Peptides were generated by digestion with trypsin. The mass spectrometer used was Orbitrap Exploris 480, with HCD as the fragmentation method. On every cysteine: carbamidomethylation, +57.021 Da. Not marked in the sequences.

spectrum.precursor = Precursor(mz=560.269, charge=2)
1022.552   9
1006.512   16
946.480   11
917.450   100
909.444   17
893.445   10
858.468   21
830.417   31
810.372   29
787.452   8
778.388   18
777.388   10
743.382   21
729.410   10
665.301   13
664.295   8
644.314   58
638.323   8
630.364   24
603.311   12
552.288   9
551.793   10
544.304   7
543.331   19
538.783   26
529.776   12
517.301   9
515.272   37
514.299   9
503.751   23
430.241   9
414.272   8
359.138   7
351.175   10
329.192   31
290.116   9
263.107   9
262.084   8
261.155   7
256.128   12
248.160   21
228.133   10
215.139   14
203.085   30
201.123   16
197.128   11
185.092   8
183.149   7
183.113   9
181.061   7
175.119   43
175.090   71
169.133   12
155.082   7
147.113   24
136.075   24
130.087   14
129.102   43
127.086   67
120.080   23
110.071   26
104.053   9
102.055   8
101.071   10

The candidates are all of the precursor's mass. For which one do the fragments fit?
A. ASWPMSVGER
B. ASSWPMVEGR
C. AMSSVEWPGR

Choose C, AMSSVEWPGR. Matching b and y ions: 1 for A, 1 for B and 9 for C.

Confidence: near certain
Interpreted peaks:
| m/z | ion |
|---|---|
| 102.055 | imm(E) |
| 104.053 | imm(M) |
| 175.090 | a2 |
| 175.119 | y1 |
| 203.085 | b2 |
| 290.116 | b3 |
| 329.192 | y3 |
| 359.138 | b4-H2O |
| 515.272 | y4 |
| 644.314 | y5 |
| 743.382 | y6 |
| 830.417 | y7 |
| 917.450 | y8 |